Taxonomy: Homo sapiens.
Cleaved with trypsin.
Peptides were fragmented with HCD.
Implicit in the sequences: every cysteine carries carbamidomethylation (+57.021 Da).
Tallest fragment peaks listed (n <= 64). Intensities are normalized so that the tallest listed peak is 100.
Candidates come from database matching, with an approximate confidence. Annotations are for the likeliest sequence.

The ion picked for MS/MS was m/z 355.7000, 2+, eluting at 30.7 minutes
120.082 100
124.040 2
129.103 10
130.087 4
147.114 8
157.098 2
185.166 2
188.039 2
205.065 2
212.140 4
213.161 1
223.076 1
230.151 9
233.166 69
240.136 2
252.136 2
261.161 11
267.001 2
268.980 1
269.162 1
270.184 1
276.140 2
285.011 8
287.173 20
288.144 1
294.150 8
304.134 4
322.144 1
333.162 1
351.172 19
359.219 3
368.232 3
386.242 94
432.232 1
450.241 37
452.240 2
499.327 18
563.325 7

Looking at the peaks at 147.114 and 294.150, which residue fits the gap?
The separation is 147.036, consistent with methionine (M) with oxidation at residue mass 147.035.

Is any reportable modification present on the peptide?
Yes. Mods: oxidation on M5.

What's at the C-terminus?
Lysine, i.e. K.

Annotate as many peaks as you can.
120.082 (imm. F), 129.103 (y1-H2O), 130.087 (y1-NH3), 147.114 (y1), 157.098 (int. VG), 185.166 (int. LV-CO), 205.065 (int. GM[+15.9949]), 213.161 (int. LV), 230.151 (y2-CH4SO), 233.166 (a2), 261.161 (b2), 270.184 (int. LVG), 276.140 (y2-H2O), 287.173 (y3-CH4SO), 294.150 (y2), 304.134 (int. VGM[+15.9949]), 333.162 (y3-H2O), 351.172 (y3), 386.242 (y4-CH4SO), 432.232 (y4-H2O), 450.241 (y4), 499.327 (y5-CH4SO), 563.325 (y5)

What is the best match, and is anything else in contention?
FLVGM[+15.9949]K [99%]

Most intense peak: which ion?
The ion imm. F gives the peak at m/z 120.082; it corresponds to the immonium ion of phenylalanine.

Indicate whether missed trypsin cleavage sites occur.
None present.

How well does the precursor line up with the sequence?
Referenced to the computed m/z of 355.6989, the error is +3.0 ppm.